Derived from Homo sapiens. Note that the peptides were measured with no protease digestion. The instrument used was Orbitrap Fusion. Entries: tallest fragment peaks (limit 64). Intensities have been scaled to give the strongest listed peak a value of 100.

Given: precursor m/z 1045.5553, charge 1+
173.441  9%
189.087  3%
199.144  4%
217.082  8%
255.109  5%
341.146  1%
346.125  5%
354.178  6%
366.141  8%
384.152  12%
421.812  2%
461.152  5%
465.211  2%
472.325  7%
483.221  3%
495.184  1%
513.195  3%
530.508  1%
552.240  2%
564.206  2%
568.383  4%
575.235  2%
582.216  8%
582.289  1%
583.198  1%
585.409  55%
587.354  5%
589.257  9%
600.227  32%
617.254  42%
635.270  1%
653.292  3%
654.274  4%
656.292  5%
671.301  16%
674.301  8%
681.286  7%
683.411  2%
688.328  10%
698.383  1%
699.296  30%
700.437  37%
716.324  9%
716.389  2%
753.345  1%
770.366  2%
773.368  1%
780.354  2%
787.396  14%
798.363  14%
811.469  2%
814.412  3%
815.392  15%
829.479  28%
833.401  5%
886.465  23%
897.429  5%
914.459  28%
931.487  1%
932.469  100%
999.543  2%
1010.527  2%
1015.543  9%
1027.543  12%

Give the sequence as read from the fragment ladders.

With a charge of 1+, the precursor at m/z 1045.5553 amounts to 1044.548 Da as a neutral molecule.

y ladder as read from the C-terminus, with water plus a proton (19.018) as the base:
y? 585.409: +566.391 = a gap, left open
y? 700.437: +115.028 = D
y? 829.479: +129.042 = E
Difference between MH+ and the last y ion: 216.08 = possibly C + L/I, or D + T, or E + S (order not shown)

b series from the N-terminal end, starting value H+ (1.007):
b2 217.082: +216.075 = possibly C + L/I, or D + T, or E + S (order not shown)
b3 346.125: +129.043 = E
b4 461.152: +115.027 = D
b5 617.254: +156.102 = R
b6 716.324: +99.070 = V
b7 815.392: +99.068 = V
b8 914.459: +99.067 = V
MH+ - H2O - last b ion: 113.09 = L/I

These singly charged ions give only part of the sequence: [216.075]EDRVVVL. Mass does not tell L from I, so L stands for either.

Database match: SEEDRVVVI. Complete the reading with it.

The gap of 216.075 is SE, calculated 216.075.
The whole peptide comes to 1044.545 Da, against 1044.548 measured.

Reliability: near certain, 99%
Peaks accounted for: 585.409 is y5 | 700.437 is y6 | 829.479 is y7 | 217.082 is b2 | 346.125 is b3 | 461.152 is b4 | 617.254 is b5 | 716.324 is b6 | 815.392 is b7 | 914.459 is b8 | 568.383 is y5-NH3 | 683.411 is y6-NH3 | 811.469 is y7-H2O | 600.227 is b5-NH3 | 699.296 is b6-NH3 | 798.363 is b7-NH3 | 897.429 is b8-NH3 | 189.087 is a2 | 589.257 is a5 | 688.328 is a6 | 787.396 is a7 | 886.465 is a8 | 1027.543 is prec-H2O | 199.144 is int. VV